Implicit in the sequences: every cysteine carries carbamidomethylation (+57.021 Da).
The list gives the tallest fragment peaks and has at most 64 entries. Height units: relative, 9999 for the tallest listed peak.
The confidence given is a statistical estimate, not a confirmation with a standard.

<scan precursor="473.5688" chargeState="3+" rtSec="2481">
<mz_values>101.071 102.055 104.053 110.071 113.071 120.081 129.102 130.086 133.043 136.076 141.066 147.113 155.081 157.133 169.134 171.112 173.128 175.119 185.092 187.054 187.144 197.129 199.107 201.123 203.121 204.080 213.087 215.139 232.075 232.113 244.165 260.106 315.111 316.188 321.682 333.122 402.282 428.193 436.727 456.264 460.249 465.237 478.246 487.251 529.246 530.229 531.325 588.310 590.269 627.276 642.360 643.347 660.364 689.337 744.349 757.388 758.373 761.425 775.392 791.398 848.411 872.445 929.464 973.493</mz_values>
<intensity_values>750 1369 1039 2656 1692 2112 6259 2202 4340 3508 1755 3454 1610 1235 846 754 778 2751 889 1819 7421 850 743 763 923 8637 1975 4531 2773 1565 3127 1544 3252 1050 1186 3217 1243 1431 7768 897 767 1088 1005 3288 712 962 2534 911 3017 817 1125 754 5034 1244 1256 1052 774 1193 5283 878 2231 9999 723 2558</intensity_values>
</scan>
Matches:
1. CATITPDEERVK	0.99
Molecular formula: C58H99N17O22S; Measured neutral mass: 1417.685 Da
What each peak is: 147.11 y1; 402.28 y3; 531.33 y4; 660.36 y5; 775.39 y6; 872.45 y7; 436.73 y7^2; 973.49 y8; 487.25 y8^2; 232.08 b2; 333.12 b3; 129.10 y1-18; 130.09 y1-17; 642.36 y5-18; 321.68 y5-18^2; 757.39 y6-18; 758.37 y6-17; 478.25 y8-18^2; 315.11 b3-18; 428.19 b4-18; 529.25 b5-18; 133.04 a1; 204.08 a2; 171.11 TP-28 internal; 185.09 PD-28 internal; 187.14 TI-28 internal; 197.13 TI-18 internal; 199.11 TP internal; 213.09 PD internal; 215.14 TI internal; 316.19 TIT internal; 627.28 PDEER internal; 102.06 Imm-E

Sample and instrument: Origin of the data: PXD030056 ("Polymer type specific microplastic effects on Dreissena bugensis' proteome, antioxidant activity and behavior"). Organism of origin: Dreissena rostriformis bugensis. Experimental condition: material: digestive gland. Protease: trypsin. Measured on Q Exactive HF-X.